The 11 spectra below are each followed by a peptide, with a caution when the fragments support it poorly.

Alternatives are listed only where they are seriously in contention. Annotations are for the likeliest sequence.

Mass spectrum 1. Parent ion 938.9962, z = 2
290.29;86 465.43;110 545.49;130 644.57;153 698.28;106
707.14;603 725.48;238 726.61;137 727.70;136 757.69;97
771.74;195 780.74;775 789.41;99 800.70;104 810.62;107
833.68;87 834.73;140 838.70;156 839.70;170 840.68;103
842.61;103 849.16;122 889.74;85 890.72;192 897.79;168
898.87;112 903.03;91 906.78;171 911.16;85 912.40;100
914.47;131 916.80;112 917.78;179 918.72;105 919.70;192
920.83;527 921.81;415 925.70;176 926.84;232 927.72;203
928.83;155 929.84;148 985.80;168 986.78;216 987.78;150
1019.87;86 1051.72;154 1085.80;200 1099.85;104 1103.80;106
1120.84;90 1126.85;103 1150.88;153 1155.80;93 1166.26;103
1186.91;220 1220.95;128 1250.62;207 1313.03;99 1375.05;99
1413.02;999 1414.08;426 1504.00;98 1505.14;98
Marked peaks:
545.49 → y(5)
644.57 → y(6) +V
757.69 → y(7) +I
1085.80 → y(11)
1186.91 → y(12) +T
1413.02 → y(14) +PE
707.14 → y(14)^2
780.74 → y(15)^2 +F
465.43 → b(3) +W[Dioxidation]VF
1120.84 → b(10)
290.29 → a(2)
1414.08 → y(14) iso1
Best hit: W[Dioxidation]VFPETGTGIIVLAEGR, probability 0.85

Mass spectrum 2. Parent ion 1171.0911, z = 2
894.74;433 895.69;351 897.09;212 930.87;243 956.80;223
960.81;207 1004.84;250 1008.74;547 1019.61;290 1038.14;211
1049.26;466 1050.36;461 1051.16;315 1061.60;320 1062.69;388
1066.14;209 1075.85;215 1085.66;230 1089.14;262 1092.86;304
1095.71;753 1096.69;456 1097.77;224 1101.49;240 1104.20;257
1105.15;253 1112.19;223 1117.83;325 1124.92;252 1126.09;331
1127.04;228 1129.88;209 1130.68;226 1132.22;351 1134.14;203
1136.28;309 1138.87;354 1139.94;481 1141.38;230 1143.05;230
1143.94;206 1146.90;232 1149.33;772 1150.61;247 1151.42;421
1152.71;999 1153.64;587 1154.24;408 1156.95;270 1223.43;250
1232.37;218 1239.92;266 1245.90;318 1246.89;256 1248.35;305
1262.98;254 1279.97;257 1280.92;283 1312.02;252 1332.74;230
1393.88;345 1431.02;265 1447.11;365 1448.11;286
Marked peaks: nothing assigned
Best hit: no reliable match

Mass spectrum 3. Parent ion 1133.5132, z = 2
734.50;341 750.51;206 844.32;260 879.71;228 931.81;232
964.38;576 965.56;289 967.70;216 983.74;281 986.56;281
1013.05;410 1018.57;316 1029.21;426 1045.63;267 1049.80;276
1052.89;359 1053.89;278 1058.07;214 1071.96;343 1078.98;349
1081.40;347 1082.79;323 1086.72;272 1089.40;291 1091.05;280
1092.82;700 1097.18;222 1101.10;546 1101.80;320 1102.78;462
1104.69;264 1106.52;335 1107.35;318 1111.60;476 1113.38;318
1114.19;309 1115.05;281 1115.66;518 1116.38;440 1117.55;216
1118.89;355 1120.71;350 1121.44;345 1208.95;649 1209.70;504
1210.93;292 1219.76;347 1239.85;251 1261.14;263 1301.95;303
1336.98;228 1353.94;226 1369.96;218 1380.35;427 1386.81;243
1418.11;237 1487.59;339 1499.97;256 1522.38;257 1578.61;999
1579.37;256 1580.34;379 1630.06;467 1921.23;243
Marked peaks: nothing assigned
Best hit: no reliable match

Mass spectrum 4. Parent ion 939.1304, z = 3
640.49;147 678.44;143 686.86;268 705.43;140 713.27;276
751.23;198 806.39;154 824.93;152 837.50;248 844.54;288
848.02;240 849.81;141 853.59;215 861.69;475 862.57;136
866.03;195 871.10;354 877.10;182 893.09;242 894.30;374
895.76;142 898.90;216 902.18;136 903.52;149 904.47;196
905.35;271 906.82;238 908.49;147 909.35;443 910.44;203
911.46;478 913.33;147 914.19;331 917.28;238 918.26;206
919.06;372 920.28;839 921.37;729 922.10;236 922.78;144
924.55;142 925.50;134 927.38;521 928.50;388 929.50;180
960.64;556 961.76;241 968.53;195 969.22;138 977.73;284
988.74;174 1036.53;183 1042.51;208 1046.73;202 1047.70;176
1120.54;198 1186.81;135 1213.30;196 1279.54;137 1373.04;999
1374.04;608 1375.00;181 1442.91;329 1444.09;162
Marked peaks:
705.43 → y(7)
861.69 → y(9) +GV
960.64 → y(10) +V
1373.04 → y(14)
751.23 → y(15)^2 +Q
1279.54 → y(26)^2
1442.91 → b(14)
1120.54 → b(22)^2
1213.30 → b(24)^2 +EG
977.73 → b(19)^2 or y(20)-18^2
862.57 → y(9) iso1
961.76 → y(10) iso1
1374.04 → y(14) iso1
1444.09 → b(14) iso1
Best hit: QEAAKDEALGTEAQPDTVVGVEEGATAK as its M+1 isotope, probability 0.55; alternatively QEAAKDEALGTEAQ[Deamidated]PDTVVGVEEGATAK, probability 0.05
The extra dalton could be deamidation or an isotope peak.

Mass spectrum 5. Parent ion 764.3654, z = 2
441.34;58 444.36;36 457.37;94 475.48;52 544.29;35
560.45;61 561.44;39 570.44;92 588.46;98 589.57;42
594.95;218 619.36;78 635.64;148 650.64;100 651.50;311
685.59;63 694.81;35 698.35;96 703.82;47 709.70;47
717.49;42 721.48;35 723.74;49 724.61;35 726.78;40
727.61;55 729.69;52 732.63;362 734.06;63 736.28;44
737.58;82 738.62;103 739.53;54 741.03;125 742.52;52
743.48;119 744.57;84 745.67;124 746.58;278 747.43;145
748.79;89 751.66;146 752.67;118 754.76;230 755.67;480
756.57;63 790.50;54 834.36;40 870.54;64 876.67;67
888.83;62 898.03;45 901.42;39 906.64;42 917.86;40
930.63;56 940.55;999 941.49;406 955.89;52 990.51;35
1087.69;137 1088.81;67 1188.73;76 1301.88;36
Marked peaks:
940.55 → y(8)
1087.69 → y(9) +M[Oxidation]
544.29 → y(9)^2
1188.73 → y(10) +T
594.95 → y(10)^2
651.50 → y(11)^2 +L
441.34 → b(4)
588.46 → b(5) +M[Oxidation]
685.59 → b(6) +P
570.44 → b(5)-18
738.62 → b(7)-18
560.45 → a(5)
755.67 → precursor-18^2
589.57 → b(5) iso1
739.53 → b(7)-18 iso1
941.49 → y(8) iso1
1088.81 → y(9) iso1
Best hit: LILTM[Oxidation]PASM[Dioxidation]SMER, probability 0.60; alternatively LILTM[Oxidation]PASMSM[Dioxidation]ER, probability 0.30
Positional isomers that this scan does not fully resolve.

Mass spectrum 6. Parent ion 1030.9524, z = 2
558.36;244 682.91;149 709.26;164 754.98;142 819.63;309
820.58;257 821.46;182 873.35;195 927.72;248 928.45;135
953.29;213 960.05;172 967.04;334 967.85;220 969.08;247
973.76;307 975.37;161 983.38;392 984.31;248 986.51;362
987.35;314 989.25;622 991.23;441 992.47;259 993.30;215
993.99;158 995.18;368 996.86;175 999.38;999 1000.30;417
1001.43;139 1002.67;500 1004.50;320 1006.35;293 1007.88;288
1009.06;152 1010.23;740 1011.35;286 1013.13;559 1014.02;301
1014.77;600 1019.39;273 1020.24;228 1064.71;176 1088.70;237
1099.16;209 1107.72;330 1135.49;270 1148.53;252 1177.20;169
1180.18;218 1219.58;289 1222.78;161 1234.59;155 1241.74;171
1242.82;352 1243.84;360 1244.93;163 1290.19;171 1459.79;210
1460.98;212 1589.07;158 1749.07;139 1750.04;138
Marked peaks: nothing assigned
Best hit: unassigned

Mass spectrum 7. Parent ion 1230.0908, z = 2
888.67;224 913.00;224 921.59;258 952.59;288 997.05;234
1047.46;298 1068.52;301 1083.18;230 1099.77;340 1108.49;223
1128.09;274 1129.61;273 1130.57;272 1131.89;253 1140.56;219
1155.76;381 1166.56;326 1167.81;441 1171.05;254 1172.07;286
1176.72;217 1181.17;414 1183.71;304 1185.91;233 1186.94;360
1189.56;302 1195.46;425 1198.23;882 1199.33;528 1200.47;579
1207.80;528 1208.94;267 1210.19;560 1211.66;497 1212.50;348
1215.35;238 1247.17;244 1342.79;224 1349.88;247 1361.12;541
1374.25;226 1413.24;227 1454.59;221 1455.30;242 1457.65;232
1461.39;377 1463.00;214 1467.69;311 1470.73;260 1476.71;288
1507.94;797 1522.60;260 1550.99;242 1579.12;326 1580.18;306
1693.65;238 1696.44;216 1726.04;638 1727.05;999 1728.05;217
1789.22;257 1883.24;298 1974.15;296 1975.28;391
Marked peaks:
1507.94 → y(13)
1579.12 → y(14) +A
1726.04 → y(15) +F
952.59 → b(9)
1099.77 → b(10) +F
1342.79 → b(12) +EN
1974.15 → b(18)
1580.18 → y(14) iso1
1975.28 → b(18) iso1
Best hit: LAMVM[Dioxidation]GVFAFENAM[Oxidation]LNGEPLEK, probability 0.20; alternatively LAM[Dioxidation]VMGVFAFENAM[Oxidation]LNGEPLEK, probability 0.20
Positional isomers that this scan does not fully resolve.

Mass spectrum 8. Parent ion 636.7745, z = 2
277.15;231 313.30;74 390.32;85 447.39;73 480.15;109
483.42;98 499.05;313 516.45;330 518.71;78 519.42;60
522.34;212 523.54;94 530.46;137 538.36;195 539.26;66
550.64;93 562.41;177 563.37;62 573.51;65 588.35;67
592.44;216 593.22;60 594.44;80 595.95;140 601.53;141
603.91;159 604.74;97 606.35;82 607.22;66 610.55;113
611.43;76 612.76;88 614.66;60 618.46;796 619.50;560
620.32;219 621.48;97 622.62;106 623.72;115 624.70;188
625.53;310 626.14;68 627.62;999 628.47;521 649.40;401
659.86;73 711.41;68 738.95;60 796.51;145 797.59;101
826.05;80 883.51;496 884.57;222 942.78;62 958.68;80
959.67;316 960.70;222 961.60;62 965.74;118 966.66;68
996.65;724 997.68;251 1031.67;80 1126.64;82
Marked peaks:
447.39 → y(4)
562.41 → y(5) +N[Deamidated]
649.40 → y(6) +S
796.51 → y(7) +M[Oxidation]
883.51 → y(8) +S
996.65 → y(9) +L
499.05 → y(9)^2
277.15 → b(2) +FE
711.41 → b(6)
1126.64 → b(10)
606.35 → b(5)-18
390.32 → y(3) or b(3)
627.62 → precursor-18^2
884.57 → y(8) iso1
Best hit: FELSM[Oxidation]SN[Deamidated]GNEK, probability 0.90; alternatively FELSM[Oxidation]SNGN[Deamidated]EK, probability 0.05
Positional isomers that this scan does not fully resolve.

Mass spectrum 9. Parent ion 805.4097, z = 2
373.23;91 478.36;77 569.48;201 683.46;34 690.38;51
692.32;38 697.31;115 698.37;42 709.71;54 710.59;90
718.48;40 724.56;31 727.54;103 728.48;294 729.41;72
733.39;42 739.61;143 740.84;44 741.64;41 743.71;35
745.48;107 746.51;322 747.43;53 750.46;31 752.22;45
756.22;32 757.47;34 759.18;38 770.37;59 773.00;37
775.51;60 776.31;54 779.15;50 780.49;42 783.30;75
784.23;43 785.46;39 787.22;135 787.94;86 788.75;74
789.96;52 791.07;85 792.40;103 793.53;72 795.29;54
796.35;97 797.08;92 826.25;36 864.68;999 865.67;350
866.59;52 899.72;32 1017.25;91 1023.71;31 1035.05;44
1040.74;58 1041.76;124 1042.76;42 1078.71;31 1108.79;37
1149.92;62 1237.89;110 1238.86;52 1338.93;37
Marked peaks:
373.23 → y(3) +TPR
569.48 → y(5) +PV
864.68 → y(8) +PPT
1149.92 → y(11) +N[Deamidated]GL
746.51 → b(7)
1041.76 → b(10) +PPT
1237.89 → b(12) +PV
1338.93 → b(13) +T
728.48 → b(7)-18
1023.71 → b(10)-18
796.35 → precursor-18^2
747.43 → b(7) iso1
865.67 → y(8) iso1
1042.76 → b(10) iso1
1238.86 → b(12) iso1
Best hit: TETEN[Deamidated]GLPPTPVTPR, probability 0.98

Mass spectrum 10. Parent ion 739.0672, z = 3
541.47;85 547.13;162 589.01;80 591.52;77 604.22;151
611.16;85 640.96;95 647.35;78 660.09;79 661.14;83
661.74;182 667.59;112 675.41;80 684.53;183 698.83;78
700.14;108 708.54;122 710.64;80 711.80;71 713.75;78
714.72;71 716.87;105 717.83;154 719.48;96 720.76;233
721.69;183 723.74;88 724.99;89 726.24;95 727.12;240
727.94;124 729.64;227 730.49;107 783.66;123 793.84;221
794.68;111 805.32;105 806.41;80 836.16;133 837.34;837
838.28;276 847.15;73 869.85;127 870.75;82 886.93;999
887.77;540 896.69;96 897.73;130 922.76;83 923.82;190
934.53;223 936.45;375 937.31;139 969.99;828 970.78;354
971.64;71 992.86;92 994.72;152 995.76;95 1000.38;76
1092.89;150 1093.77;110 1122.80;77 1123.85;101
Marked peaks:
684.53 → y(5)
783.66 → y(6) +V
896.69 → y(7) +I
1092.89 → y(9) +PV
547.13 → y(9)^2
805.32 → y(13)^2
869.85 → y(14)^2 +E
969.99 → y(16)^2 +AE
719.48 → b(6)
994.72 → b(8) +FQ
1122.80 → b(9) +K
660.09 → b(11)^2 +PV
716.87 → b(12)^2 +I
1093.77 → y(9) iso1
Best hit: YLAEELFQKPVIVYNYPK as its M+1 isotope, probability 0.60; alternatively YLAEELFQ[Deamidated]KPVIVYNYPK, probability 0.35
The extra dalton could be deamidation or an isotope peak.

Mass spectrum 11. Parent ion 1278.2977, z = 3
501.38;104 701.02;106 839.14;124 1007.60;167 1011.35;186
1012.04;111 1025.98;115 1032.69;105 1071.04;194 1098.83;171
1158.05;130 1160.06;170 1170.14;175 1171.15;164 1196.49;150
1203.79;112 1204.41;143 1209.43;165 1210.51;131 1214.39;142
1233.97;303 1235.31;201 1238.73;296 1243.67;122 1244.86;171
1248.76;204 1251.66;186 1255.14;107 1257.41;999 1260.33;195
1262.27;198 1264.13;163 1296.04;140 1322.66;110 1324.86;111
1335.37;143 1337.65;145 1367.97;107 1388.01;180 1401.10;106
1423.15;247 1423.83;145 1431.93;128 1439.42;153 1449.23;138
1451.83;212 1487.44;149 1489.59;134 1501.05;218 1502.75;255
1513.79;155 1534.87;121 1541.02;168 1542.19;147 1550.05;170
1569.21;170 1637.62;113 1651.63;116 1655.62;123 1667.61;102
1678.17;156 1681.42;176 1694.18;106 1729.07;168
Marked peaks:
1248.76 → y(12)
1694.18 → y(17)
1158.05 → b(11)
1401.10 → b(13) +QD
701.02 → b(13)^2
1729.07 → b(16) +EAK
1678.17 → b(33)-18^2
Best hit: IPESIM[Oxidation]KPSASQDEAKPVVDGVDSSGSDLLSSEVVDK as its M+1 isotope, probability 0.60

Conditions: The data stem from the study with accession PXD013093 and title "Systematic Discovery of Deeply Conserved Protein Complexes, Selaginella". Sample species: Selaginella moellendorffii. The proteins underwent trypsin digestion. Data were collected on Orbitrap Fusion Lumos. The fragment scans are low resolution (about ±0.5 m/z).